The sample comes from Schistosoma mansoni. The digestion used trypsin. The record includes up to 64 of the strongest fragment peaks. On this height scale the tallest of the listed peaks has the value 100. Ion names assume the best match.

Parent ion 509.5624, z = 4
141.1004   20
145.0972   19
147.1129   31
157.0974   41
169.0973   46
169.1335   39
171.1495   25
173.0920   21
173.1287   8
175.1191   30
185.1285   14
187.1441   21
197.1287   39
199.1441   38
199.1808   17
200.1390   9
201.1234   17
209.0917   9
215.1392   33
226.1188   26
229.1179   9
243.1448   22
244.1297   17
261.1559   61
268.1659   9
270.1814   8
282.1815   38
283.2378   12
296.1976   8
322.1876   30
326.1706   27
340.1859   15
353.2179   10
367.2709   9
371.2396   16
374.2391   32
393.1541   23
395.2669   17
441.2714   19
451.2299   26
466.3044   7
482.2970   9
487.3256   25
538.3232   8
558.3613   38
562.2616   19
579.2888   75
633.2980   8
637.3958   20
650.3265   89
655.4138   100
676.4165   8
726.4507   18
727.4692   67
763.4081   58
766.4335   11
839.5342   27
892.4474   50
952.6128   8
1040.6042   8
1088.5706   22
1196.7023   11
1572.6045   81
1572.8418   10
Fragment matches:
147.1129,y1+ +K
261.1559,y2+ +N
374.2391,y3+ +I
487.3256,y4+ +L
558.3613,y5+ +A
655.4138,y6+ +P
726.4507,y7+ +A
839.5342,y8+ +I
952.6128,y9+ +I
157.0974,b2+ +GV
270.1814,b3+ +L
1196.7023,b12+
243.1448,y2-H2O+
244.1297,y2-NH3+
353.2179,b4-H2O+
282.1815,int IAP
395.2669,int IIAP
Sequence: GVLTAVSNVNKIIAPALINK
P(correct): 99%
Next best: none
Elemental formula: C92H163N25O26 | Calculated mass: 2034.2201 Da | Precursor error: +0.2 ppm | Share of listed intensity explained: 30% | Bonds covered: 11 of 19 | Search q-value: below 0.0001 | Observed mass: 2034.220 Da | Residues the ladder does not order: G1-V2, T4-K11
Likely co-fragmented peptide: VVIEPVELAQEFR, charge 3, m/z 510.28; its peaks: y1+ 175.1191, b2+ 199.1441, y2+ 322.1876, b4+ 441.2714, y3+ 451.2299, b5+ 538.3232, y4+ 579.2888, b6+ 637.3958, y5+ 650.3265, y6+ 763.4081, b7+ 766.4335, y7+ 892.4474, y9+ 1088.5706